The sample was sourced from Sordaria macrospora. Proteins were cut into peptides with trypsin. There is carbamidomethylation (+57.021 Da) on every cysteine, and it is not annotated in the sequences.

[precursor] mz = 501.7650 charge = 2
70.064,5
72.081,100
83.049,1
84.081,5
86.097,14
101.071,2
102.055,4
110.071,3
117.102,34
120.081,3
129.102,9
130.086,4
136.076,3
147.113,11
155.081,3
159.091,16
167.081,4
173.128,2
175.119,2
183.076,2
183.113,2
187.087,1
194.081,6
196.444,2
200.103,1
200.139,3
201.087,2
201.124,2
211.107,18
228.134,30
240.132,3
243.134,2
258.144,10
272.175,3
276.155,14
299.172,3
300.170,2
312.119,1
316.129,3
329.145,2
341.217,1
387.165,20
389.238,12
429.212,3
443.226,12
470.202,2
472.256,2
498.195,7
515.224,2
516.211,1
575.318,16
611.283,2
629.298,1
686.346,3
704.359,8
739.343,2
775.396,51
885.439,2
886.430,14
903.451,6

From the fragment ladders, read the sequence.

The precursor appears at m/z 501.7650 with charge 2+; its neutral mass is 1001.515 Da.

y fragments, read from the C-terminus, starting with one water and one proton (19.018):
y1 147.113: +128.095 = K
y2 276.155: +129.042 = E
y3 389.238: +113.083 = L/I
y4 575.318: +186.080 = W
y5 704.359: +129.041 = E
y6 775.396: +71.037 = A
y7 903.451: +128.055 = Q
From the last y ion up to MH+: 99.07 = V

The b-ion series, read from the N-terminus, with a start of 1.007 (one proton):
b2 228.134: +227.127 = a gap that fits A + R, or L/I + N, or Q + V (order open)
b3 299.172: +71.038 = A

Answer: the peptide is VQAEWIEK, with calculated mass 1001.518 Da. The ladders do not distinguish L from I.

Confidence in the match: secure, 99%
Ion assignments: 72.081 -> imm V | 775.396 -> y6 | 228.134 -> b2 | 387.165 -> internal AEW | 211.107 -> b2-NH3 | 575.318 -> y4 | 159.091 -> imm W | 886.430 -> y7-NH3 | 86.097 -> imm L/I | 276.155 -> y2 | 389.238 -> y3 | 443.226 -> y7-H2O^2+ | 147.113 -> y1 | 258.144 -> y2-H2O | 129.102 -> y1-H2O | 704.359 -> y5 | 903.451 -> y7 | 84.081 -> imm K-NH3 | 130.086 -> y1-NH3 | 102.055 -> imm E | 200.139 -> a2 | 272.175 -> internal WI-CO | 299.172 -> b3 | 316.129 -> internal EW | 429.212 -> internal EWI | 686.346 -> y5-H2O | 329.145 -> internal QAE | 183.076 -> internal AE-H2O | 515.224 -> internal QAEW | 101.071 -> imm Q | 243.134 -> internal IE | 201.087 -> internal AE | 885.439 -> y7-H2O | 300.170 -> internal WI | 200.103 -> internal QA